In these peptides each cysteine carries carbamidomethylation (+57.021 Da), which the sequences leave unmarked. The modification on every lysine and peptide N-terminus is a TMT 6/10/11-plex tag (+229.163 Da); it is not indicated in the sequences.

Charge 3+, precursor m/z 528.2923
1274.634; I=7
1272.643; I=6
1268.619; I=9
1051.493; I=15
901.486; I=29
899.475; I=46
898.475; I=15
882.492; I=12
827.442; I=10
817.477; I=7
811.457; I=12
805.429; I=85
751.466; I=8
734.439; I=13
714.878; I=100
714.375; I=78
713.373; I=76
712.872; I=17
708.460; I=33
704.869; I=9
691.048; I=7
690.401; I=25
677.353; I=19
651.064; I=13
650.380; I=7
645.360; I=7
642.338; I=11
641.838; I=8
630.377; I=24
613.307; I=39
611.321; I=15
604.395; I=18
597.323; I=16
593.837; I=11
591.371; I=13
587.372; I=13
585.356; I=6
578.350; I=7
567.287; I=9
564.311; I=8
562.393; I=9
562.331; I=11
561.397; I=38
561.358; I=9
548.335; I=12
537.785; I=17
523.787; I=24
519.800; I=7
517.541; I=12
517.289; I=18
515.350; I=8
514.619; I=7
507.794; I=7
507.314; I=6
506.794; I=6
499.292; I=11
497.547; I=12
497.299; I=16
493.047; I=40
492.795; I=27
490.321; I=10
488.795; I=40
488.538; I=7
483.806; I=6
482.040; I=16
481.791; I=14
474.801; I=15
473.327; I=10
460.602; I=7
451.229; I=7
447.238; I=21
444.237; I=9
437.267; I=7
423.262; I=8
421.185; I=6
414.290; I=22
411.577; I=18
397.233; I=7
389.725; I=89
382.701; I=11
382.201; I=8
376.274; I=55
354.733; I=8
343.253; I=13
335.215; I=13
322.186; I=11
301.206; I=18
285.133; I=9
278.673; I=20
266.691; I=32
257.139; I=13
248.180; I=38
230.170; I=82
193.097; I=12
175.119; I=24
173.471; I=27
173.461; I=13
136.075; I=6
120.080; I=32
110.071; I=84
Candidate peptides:
- AIFEDMDRK (confidence 99%)
Elemental formula: C64[13C]8H117N15[15N]2O20S; Precursor mass error: -2.5 ppm; Share of listed intensity explained: 27%; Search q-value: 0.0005; Source protein: Nucleoporin NDC1 (NDC1, G0S235); Position in protein: 345-353; Neutral mass: 1581.855 Da; Residues whose order the peaks leave open: M6-D7
Annotation:
| m/z | ion |
|---|---|
| 120.080 | imm F |
| 230.170 | cleaved tag |
| 266.691 | y2^2+ |
| 301.206 | b1 |
| 376.274 | y1 |
| 389.725 | y4^2+ |
| 414.290 | b2 |
| 447.238 | y5^2+ |
| 515.350 | y2-17 |
| 561.358 | b3 |
| 630.377 | y3-17 |
| 641.838 | y8^2+ |
| 642.338 | y8^2+ iso1 |
| 690.401 | b4 |
| 805.429 | b5 |
| 1051.493 | b7 |

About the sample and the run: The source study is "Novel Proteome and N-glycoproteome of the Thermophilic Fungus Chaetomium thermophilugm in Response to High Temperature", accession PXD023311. Sample source (organism): Thermochaetoides thermophila. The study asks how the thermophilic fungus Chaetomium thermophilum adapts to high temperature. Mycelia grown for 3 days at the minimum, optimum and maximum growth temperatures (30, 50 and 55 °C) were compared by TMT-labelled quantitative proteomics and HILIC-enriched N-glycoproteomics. The sample: strain: CGMCC 3.17990; material: mycelium; medium: CCM medium; time: 3 days growth; temperature: 30, 50 and 55 °C mixed in one TMT set; fraction: 18. The proteins had been digested by trypsin. Setup: Q Exactive Plus, HCD.